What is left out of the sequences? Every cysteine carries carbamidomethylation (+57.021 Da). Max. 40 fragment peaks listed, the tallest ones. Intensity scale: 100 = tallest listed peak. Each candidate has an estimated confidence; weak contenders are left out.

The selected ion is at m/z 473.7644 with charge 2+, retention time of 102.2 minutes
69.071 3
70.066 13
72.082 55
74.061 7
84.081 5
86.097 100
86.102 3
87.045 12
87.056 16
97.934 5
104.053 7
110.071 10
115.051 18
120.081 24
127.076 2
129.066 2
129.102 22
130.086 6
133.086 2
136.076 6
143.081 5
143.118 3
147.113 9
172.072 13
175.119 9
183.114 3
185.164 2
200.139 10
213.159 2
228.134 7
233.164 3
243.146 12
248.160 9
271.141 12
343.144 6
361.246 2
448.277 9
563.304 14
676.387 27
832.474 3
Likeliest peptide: (carb)-AGVLDSLTK - 85%
Mods: carbamylation on the N-terminus
Chemical formula: C40H71N11O15
Calculated mass: 945.5131 Da
Error: +1.2 ppm
Cleavages seen: 8 of 8
Species: Nematostella vectensis
Observed mass: 945.514 Da
Order not fixed by the main ion series: none
Labelled peaks: L/I immonium 86.097; V immonium 72.082; y6 676.387; y1-H2O 129.102; b1 115.051; a1 87.056; y5 563.304; b2 172.072; b3 271.141; a3 243.146; y1 147.113; y4 448.277; y2 248.160; T immonium 74.061; y1-NH3 130.086; K-NH3 immonium 84.081; y8 832.474; internal-VL-CO 185.164; internal-VL 213.159; y3 361.246

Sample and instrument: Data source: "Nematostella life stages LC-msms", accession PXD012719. The sample was prepared from Nematostella vectensis. Proteolysis was carried out with trypsin. Tandem mass spectra were obtained on Q Exactive by means of HCD fragmentation.